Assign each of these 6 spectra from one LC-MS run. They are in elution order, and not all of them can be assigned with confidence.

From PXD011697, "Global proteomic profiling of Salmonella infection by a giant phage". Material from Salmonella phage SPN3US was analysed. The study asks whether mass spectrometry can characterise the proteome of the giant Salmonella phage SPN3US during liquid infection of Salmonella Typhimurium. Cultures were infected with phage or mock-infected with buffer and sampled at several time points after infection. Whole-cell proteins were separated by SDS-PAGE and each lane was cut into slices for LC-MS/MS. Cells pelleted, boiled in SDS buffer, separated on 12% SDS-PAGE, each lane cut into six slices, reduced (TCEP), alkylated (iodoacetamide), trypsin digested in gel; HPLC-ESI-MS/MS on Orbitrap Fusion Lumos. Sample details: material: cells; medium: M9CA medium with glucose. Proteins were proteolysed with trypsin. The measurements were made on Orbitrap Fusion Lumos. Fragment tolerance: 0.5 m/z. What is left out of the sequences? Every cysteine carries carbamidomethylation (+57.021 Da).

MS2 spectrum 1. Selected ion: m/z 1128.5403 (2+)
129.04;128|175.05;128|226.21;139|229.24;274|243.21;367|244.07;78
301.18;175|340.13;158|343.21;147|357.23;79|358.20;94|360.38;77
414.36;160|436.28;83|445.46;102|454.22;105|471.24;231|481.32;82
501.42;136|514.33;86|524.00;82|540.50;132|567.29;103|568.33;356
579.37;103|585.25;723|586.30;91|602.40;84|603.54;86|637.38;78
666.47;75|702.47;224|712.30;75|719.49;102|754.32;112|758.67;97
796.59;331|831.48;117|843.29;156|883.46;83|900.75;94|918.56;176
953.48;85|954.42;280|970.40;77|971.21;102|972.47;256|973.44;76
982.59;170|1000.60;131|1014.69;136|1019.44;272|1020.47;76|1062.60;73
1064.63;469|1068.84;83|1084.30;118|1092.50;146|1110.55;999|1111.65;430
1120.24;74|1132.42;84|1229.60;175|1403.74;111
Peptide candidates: not identified

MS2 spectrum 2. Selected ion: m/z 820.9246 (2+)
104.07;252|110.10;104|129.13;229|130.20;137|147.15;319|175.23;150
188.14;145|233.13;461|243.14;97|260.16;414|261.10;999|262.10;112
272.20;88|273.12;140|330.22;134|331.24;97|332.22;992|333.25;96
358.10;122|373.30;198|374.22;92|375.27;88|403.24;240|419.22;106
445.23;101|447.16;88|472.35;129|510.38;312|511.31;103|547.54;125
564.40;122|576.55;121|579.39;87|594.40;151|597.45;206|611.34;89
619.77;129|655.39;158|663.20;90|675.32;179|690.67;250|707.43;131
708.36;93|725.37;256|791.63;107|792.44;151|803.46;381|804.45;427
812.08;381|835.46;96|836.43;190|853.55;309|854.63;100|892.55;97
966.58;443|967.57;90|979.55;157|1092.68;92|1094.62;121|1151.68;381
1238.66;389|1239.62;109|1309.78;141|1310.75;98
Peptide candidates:
* MQ(+0.98)AASGQLQQSHLLK - firm, 98%
Formula: C69H117N21O23S
Error: -0.3 ppm
Fragment annotation:
104.07;252 (none)|110.10;104 (imm(H))|129.13;229 (y1-H2O+)|130.20;137 (none)|147.15;319 (y1+)|175.23;150 (none)
188.14;145 (none)|233.13;461 (a2+)|243.14;97 (b2-H2O+)|260.16;414 (y2+)|261.10;999 (b2+)|262.10;112 (none)
272.20;88 (none)|273.12;140 (none)|330.22;134 (none)|331.24;97 (none)|332.22;992 (b3+)|333.25;96 (none)
358.10;122 (none)|373.30;198 (y3+)|374.22;92 (none)|375.27;88 (none)|403.24;240 (b4+)|419.22;106 (none)
445.23;101 (none)|447.16;88 (none)|472.35;129 (none)|510.38;312 (y4+)|511.31;103 (y4+ M+1)|547.54;125 (none)
564.40;122 (none)|576.55;121 (y10++)|579.39;87 (y5-H2O+)|594.40;151 (none)|597.45;206 (y5+)|611.34;89 (none)
619.77;129 (none)|655.39;158 (y12++)|663.20;90 (none)|675.32;179 (b7+)|690.67;250 (none)|707.43;131 (y6-H2O+)
708.36;93 (none)|725.37;256 (y6+)|791.63;107 (none)|792.44;151 (none)|803.46;381 (none)|804.45;427 (none)
812.08;381 (precursor-H2O++)|835.46;96 (none)|836.43;190 (none)|853.55;309 (y7+)|854.63;100 (y7+ M+1)|892.55;97 (none)
966.58;443 (y8+)|967.57;90 (y8+ M+1)|979.55;157 (none)|1092.68;92 (none)|1094.62;121 (y9+)|1151.68;381 (y10+)
1238.66;389 (y11+)|1239.62;109 (y11+ M+1)|1309.78;141 (y12+)|1310.75;98 (y12+ M+1)

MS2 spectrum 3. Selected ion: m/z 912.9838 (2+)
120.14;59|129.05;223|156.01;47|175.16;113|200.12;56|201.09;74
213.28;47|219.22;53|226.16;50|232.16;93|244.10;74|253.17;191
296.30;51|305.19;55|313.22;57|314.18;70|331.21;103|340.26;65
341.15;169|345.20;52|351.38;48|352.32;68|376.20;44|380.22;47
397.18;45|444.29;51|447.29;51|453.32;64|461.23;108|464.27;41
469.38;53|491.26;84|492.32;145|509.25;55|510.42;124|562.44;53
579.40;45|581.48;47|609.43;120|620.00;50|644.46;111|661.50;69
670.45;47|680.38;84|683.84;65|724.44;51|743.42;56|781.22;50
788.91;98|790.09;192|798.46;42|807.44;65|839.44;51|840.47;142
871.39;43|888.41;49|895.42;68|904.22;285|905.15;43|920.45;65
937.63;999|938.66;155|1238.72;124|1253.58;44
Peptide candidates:
* FTNENGN(-17.03)KPPVSLIVGR - tentative, 40%
* FTNEN(-17.03)GNKPPVSLIVGR - speculative, 35%
Fragment annotation, assuming the first:
120.14;59 (none)|129.05;223 (none)|156.01;47 (none)|175.16;113 (y1+)|200.12;56 (none)|201.09;74 (none)
213.28;47 (none)|219.22;53 (none)|226.16;50 (none)|232.16;93 (y2+)|244.10;74 (none)|253.17;191 (none)
296.30;51 (none)|305.19;55 (none)|313.22;57 (y3-H2O+)|314.18;70 (y3-NH3+)|331.21;103 (y3+)|340.26;65 (none)
341.15;169 (none)|345.20;52 (b3-H2O+)|351.38;48 (none)|352.32;68 (none)|376.20;44 (none)|380.22;47 (none)
397.18;45 (none)|444.29;51 (y4+)|447.29;51 (none)|453.32;64 (none)|461.23;108 (none)|464.27;41 (a4+)
469.38;53 (y9++)|491.26;84 (none)|492.32;145 (b4+)|509.25;55 (none)|510.42;124 (none)|562.44;53 (none)
579.40;45 (none)|581.48;47 (none)|609.43;120 (none)|620.00;50 (none)|644.46;111 (y6+)|661.50;69 (none)
670.45;47 (none)|680.38;84 (none)|683.84;65 (none)|724.44;51 (none)|743.42;56 (none)|781.22;50 (none)
788.91;98 (y15++)|790.09;192 (none)|798.46;42 (none)|807.44;65 (none)|839.44;51 (y16++)|840.47;142 (y8+)
871.39;43 (b8-NH3+)|888.41;49 (b8+)|895.42;68 (none)|904.22;285 (precursor-H2O++)|905.15;43 (none)|920.45;65 (none)
937.63;999 (y9+)|938.66;155 (y9+ M+1)|1238.72;124 (none)|1253.58;44 (none)

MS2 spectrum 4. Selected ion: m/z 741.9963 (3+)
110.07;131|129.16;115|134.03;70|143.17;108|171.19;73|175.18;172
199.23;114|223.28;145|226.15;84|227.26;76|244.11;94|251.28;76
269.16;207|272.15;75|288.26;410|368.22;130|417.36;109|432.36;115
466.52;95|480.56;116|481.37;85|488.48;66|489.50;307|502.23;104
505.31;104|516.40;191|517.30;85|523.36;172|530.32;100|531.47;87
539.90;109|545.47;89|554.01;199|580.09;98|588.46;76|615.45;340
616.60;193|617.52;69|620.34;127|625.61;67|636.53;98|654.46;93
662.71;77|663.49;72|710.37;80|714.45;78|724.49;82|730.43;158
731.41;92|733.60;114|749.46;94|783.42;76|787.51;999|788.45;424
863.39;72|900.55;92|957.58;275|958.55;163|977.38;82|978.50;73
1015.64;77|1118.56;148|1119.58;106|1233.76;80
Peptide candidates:
* MHVHDENN(+0.98)ECGIGDVVEIR - fair, 80%
* MHVHDEN(+0.98)NECGIGDVVEIR - speculative, 10%
Fragment annotation, assuming the first:
110.07;131 (imm(H))|129.16;115 (none)|134.03;70 (none)|143.17;108 (none)|171.19;73 (none)|175.18;172 (y1+)
199.23;114 (none)|223.28;145 (none)|226.15;84 (none)|227.26;76 (none)|244.11;94 (none)|251.28;76 (b2-H2O+)
269.16;207 (b2+)|272.15;75 (none)|288.26;410 (y2+)|368.22;130 (b3+)|417.36;109 (y3+)|432.36;115 (b7++)
466.52;95 (none)|480.56;116 (none)|481.37;85 (none)|488.48;66 (none)|489.50;307 (b8++)|502.23;104 (none)
505.31;104 (b4+)|516.40;191 (y4+)|517.30;85 (y4+ M+1)|523.36;172 (none)|530.32;100 (none)|531.47;87 (none)
539.90;109 (none)|545.47;89 (b9-H2O++)|554.01;199 (none)|580.09;98 (none)|588.46;76 (none)|615.45;340 (y5+)
616.60;193 (none)|617.52;69 (none)|620.34;127 (b5+)|625.61;67 (none)|636.53;98 (none)|654.46;93 (none)
662.71;77 (b11++)|663.49;72 (none)|710.37;80 (b12-H2O++)|714.45;78 (none)|724.49;82 (none)|730.43;158 (y6+)
731.41;92 (y6+ M+1)|733.60;114 (none)|749.46;94 (b6+)|783.42;76 (none)|787.51;999 (y7+)|788.45;424 (y7+ M+1)
863.39;72 (b7+)|900.55;92 (y8+)|957.58;275 (y9+)|958.55;163 (y9+ M+1)|977.38;82 (none)|978.50;73 (none)
1015.64;77 (none)|1118.56;148 (none)|1119.58;106 (none)|1233.76;80 (none)

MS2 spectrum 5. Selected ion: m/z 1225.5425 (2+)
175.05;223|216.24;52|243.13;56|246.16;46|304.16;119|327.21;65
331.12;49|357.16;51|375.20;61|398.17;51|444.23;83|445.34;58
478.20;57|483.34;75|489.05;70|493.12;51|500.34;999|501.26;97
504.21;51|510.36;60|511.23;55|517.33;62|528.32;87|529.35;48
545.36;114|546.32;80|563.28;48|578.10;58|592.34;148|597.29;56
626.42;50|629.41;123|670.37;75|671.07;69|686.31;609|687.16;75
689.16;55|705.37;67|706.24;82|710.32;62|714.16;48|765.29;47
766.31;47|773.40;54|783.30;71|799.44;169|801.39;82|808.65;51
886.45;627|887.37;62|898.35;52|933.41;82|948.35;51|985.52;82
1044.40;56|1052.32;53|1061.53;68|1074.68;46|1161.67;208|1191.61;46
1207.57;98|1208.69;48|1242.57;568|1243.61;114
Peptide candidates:
* SN(+0.98)QNTCINQM(+15.99)PCVSLGEPVER - fair, 75%
* SNQ(+0.98)NTCINQM(+15.99)PCVSLGEPVER - speculative, 20%
Fragment annotation, assuming the first:
175.05;223 (a2+ or y1+)|216.24;52 (none)|243.13;56 (none)|246.16;46 (none)|304.16;119 (y2+)|327.21;65 (none)
331.12;49 (b3+)|357.16;51 (none)|375.20;61 (none)|398.17;51 (none)|444.23;83 (none)|445.34;58 (none)
478.20;57 (none)|483.34;75 (y4-NH3+)|489.05;70 (none)|493.12;51 (none)|500.34;999 (y4+)|501.26;97 (y4+ M+1)
504.21;51 (none)|510.36;60 (none)|511.23;55 (none)|517.33;62 (none)|528.32;87 (b5-H2O+)|529.35;48 (none)
545.36;114 (none)|546.32;80 (none)|563.28;48 (none)|578.10;58 (none)|592.34;148 (none)|597.29;56 (none)
626.42;50 (none)|629.41;123 (y5+)|670.37;75 (none)|671.07;69 (none)|686.31;609 (y6+)|687.16;75 (y6+ M+1)
689.16;55 (b6-NH3+)|705.37;67 (none)|706.24;82 (b6+)|710.32;62 (none)|714.16;48 (none)|765.29;47 (none)
766.31;47 (none)|773.40;54 (none)|783.30;71 (none)|799.44;169 (y7+)|801.39;82 (b7-H2O+)|808.65;51 (none)
886.45;627 (y8+)|887.37;62 (y8+ M+1)|898.35;52 (none)|933.41;82 (b8+)|948.35;51 (none)|985.52;82 (y9+)
1044.40;56 (b9-NH3+)|1052.32;53 (none)|1061.53;68 (b9+)|1074.68;46 (none)|1161.67;208 (none)|1191.61;46 (none)
1207.57;98 (none)|1208.69;48 (none)|1242.57;568 (y11+)|1243.61;114 (y11+ M+1)

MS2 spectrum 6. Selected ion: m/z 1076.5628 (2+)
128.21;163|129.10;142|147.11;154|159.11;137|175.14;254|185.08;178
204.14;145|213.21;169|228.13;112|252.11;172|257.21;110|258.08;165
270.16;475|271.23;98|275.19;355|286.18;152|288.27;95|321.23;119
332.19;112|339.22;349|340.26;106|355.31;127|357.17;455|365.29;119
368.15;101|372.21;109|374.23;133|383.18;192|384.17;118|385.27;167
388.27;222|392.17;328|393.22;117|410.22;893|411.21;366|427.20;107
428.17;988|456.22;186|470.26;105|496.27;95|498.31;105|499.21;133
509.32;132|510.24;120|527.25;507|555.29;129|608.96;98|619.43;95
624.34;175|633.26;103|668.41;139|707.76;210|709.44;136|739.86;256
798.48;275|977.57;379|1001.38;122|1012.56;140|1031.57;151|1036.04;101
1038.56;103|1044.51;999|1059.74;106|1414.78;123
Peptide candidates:
* (+42.01)-LNSAVFPSAQGGPLM(+15.99)HVIAGK - good, 85%
Formula: C96H154N26O28S
Error: -1.7 ppm
Fragment annotation:
128.21;163 (a1+)|129.10;142 (none)|147.11;154 (y1+)|159.11;137 (none)|175.14;254 (none)|185.08;178 (none)
204.14;145 (y2+)|213.21;169 (none)|228.13;112 (none)|252.11;172 (b2-H2O+)|257.21;110 (y3-H2O+)|258.08;165 (none)
270.16;475 (b2+)|271.23;98 (none)|275.19;355 (y3+)|286.18;152 (none)|288.27;95 (none)|321.23;119 (none)
332.19;112 (none)|339.22;349 (b3-H2O+)|340.26;106 (none)|355.31;127 (none)|357.17;455 (b3+)|365.29;119 (none)
368.15;101 (none)|372.21;109 (none)|374.23;133 (none)|383.18;192 (none)|384.17;118 (none)|385.27;167 (none)
388.27;222 (y4+)|392.17;328 (none)|393.22;117 (none)|410.22;893 (b4-H2O+)|411.21;366 (none)|427.20;107 (none)
428.17;988 (b4+)|456.22;186 (none)|470.26;105 (y5-NH3+)|496.27;95 (none)|498.31;105 (none)|499.21;133 (a5+)
509.32;132 (b5-H2O+)|510.24;120 (none)|527.25;507 (b5+)|555.29;129 (none)|608.96;98 (none)|619.43;95 (none)
624.34;175 (y6+)|633.26;103 (none)|668.41;139 (none)|707.76;210 (none)|709.44;136 (none)|739.86;256 (y15++)
798.48;275 (none)|977.57;379 (none)|1001.38;122 (none)|1012.56;140 (none)|1031.57;151 (none)|1036.04;101 (none)
1038.56;103 (y10+)|1044.51;999 (none)|1059.74;106 (none)|1414.78;123 (none)